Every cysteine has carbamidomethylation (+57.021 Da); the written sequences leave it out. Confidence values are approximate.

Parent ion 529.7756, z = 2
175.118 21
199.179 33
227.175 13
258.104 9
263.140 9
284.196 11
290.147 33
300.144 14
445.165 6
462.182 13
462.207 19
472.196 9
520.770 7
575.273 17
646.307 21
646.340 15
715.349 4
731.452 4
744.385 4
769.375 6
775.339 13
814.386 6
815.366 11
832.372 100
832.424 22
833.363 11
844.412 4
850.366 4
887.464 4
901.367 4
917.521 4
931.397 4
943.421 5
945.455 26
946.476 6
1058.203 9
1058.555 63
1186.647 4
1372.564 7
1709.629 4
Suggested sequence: ILGEALGDDR
Confidence: 0.99
Other contenders: none in contention
Formula: C44H75N13O17
Precursor error: -3.5 ppm
Matched intensity: 52%
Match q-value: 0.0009
Assignments:
| m/z | ion |
|---|---|
| 175.118 | y(1) |
| 290.147 | y(2) |
| 575.273 | y(5) |
| 646.307 | y(6) |
| 775.339 | y(7) |
| 832.372 | y(8) |
| 945.455 | y(9) |
| 227.175 | b(2) |
| 284.196 | b(3) |
| 445.165 | y(4)-NH3 |
| 199.179 | a(2) |
| 520.770 | parent-H2O(2+) |

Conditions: Conditions of this sample: organism: Mycobacterium bovis BCG; medium: Sauton medium; extract: SDS-PAGE gel band, in-gel trypsin digest. Cleaved with trypsin. For these measurements the instrument was TripleTOF 5600.